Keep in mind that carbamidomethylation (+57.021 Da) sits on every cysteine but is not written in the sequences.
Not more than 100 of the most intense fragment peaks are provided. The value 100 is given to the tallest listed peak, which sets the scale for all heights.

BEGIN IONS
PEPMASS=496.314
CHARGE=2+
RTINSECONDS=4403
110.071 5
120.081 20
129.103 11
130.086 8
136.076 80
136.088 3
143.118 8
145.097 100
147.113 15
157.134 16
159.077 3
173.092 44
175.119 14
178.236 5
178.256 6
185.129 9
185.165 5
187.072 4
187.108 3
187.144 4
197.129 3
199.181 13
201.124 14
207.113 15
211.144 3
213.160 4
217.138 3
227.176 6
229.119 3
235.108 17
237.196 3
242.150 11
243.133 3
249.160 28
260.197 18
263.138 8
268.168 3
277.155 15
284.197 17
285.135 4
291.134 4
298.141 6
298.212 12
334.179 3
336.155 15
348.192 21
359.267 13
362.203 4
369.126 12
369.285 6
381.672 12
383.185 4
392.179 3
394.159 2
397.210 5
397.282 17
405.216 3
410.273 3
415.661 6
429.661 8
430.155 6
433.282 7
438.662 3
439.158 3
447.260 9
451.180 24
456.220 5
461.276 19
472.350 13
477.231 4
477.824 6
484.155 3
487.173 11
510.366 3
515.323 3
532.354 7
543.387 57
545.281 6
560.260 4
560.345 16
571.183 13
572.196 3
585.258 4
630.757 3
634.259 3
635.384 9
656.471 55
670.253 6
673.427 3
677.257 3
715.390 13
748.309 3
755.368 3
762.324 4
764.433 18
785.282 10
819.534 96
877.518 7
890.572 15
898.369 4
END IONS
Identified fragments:
y1 +K: 147.113
y2 +I: 260.197
y3 +V: 359.267
y4 +L: 472.350
y5 +A: 543.387
y6 +L: 656.471
y7 +Y: 819.534
y7(2+): 410.273
y8 +A: 890.572
b2 +TA: 173.092
b3 +Y: 336.155
y1-18: 129.103
y1-17: 130.086
a2: 145.097
int LA-28: 157.134
int LA: 185.129
int LV-28: 185.165
int AY-28: 207.113
int LV: 213.160
int AY: 235.108
int YL-28: 249.160
int YL: 277.155
int ALV: 284.197
int LAL: 298.212
int AYL: 348.192
int LALV: 397.282
int YLAL: 461.276
Imm-Y: 136.076
Interpretation: TAYLALVIK (confidence 0.99)
Modifications: none
Explained intensity: 62%
Cleavages seen: 8 of 8
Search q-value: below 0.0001
Residues whose order the peaks leave open: none

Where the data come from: Organism of origin: Moorella thermoacetica ATCC 39073. Sample conditions: strain: ATCC 39073. Digest: trypsin. The measurements used Orbitrap Fusion Lumos as the mass spectrometer and HCD for fragmentation.